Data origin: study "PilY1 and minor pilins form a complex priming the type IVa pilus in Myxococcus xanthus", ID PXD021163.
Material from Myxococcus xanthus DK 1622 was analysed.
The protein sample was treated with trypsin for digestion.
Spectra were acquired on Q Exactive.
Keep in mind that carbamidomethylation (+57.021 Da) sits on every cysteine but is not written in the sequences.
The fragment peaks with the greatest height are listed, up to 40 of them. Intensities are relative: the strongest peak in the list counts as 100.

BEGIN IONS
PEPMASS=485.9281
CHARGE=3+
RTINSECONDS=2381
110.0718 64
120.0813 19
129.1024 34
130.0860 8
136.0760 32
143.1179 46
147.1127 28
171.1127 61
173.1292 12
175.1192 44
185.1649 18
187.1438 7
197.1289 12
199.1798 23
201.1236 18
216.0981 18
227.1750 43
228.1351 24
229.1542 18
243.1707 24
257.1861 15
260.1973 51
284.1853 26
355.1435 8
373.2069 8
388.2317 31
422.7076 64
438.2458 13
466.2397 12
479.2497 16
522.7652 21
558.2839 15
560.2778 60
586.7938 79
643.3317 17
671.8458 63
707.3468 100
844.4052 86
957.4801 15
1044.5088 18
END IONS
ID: LGLGASLHFGDNVR [99%]
Mods: none | Molecular formula: C64H102N20O19 | Matched intensity: 69% | Source protein: Bacterial surface antigen (D15) domain-containing protein (MXAN_1188, Q1DD26) | Organism: Myxococcus xanthus | Neutral mass: 1454.762 Da | Residues the ladder does not order: G10-D11, N12-V13
Fragment assignments: 110.0718 (immonium H) | 120.0813 (immonium F) | 143.1179 (a2) | 171.1127 (b2) | 173.1292 (SL-CO internal) | 175.1192 (y1) | 201.1236 (SL internal) | 216.0981 (GAS internal) | 228.1351 (GLG internal) | 388.2317 (y3) | 422.7076 (y7(2+)) | 479.2497 (y8(2+)) | 522.7652 (y9(2+)) | 558.2839 (y10(2+)) | 560.2778 (y5) | 586.7938 (y11(2+)) | 643.3317 (y12(2+)) | 671.8458 (y13(2+)) | 707.3468 (y6) | 844.4052 (y7) | 957.4801 (y8)